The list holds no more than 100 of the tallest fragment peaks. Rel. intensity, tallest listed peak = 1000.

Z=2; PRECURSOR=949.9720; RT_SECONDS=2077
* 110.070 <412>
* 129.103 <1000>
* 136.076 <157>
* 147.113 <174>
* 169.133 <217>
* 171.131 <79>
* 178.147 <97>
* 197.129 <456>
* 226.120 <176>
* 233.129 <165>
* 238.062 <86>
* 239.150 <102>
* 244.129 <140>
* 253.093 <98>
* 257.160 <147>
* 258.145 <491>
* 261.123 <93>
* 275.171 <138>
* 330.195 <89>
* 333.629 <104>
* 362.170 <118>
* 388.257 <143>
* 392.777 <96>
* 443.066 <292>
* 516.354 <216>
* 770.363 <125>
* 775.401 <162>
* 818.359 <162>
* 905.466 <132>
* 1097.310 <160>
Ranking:
#1 VPYTHDGFYSTDKIQK - 90%
Calculated monoisotopic mass: 1897.9210 Da | Share of listed intensity explained: 71% | Backbone bonds with an ion: 6 of 15 | Residues whose order the peaks leave open: V1-P2, T4-D12
Assigned peaks: 129.103 y1-H2O | 258.145 y2-NH3 | 197.129 b2 | 110.070 immonium H | 169.133 a2 | 516.354 y4 | 147.113 y1 | 233.129 int(PY-CO) | 136.076 immonium Y | 257.160 y2-H2O | 388.257 y3 | 244.129 int(DK) | 275.171 y2 | 770.363 y13^2+ | 362.170 int(PYT) | 253.093 int(HD) | 261.123 int(PY)

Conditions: Sample conditions: material: cell pellet. Digested with trypsin. Measured on Q Exactive.